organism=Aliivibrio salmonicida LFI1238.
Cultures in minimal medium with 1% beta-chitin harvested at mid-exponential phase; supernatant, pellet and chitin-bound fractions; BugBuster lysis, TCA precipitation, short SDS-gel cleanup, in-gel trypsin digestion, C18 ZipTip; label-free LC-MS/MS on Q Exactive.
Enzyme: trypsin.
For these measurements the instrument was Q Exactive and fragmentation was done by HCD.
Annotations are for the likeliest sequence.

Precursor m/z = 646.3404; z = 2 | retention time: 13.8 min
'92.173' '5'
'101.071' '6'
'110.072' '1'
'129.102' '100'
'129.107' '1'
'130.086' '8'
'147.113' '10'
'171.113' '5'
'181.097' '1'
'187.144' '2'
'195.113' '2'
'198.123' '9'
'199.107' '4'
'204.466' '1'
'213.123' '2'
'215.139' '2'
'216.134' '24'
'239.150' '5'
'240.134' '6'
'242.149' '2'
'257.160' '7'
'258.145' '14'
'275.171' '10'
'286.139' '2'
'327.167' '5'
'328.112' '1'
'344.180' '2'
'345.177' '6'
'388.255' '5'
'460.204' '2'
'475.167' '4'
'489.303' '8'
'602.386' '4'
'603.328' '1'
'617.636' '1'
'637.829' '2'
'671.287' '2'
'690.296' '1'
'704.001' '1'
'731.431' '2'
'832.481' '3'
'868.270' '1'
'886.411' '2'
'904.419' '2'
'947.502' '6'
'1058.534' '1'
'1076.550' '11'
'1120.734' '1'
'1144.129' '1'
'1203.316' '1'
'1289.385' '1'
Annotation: Imm-Q at 101.071, y1-H2O at 129.102, y1-NH3 at 130.086, y1 at 147.113, internal IT-CO at 187.144, b2-H2O at 198.123, b2-NH3 at 199.107, internal IT at 215.139, b2 at 216.134, internal IQ at 242.149, y2-H2O at 257.160, y2-NH3 at 258.145, y2 at 275.171, b3-H2O at 327.167, internal TEI at 344.180, b3 at 345.177, y3 at 388.255, b4 at 460.204, internal EDTE at 475.167, y4 at 489.303, y5 at 602.386, parent-NH3²⁺ at 637.829, b6 at 690.296, y6 at 731.431, y7 at 832.481, b8-H2O at 886.411, b8 at 904.419, y8 at 947.502, y9-H2O at 1058.534, y9 at 1076.550
Candidate sequences:
1) SKEDTEITIQK: 0.99
Theoretical neutral mass: 1290.6667 Da | Precursor mass error: -0.4 ppm | Matched intensity: 86% | Bond coverage: 9 of 10 | Protein match: HTH-type transcriptional regulator LuxT (luxT, B6ERN7) | Location: 5-15 | Organism: Aliivibrio salmonicida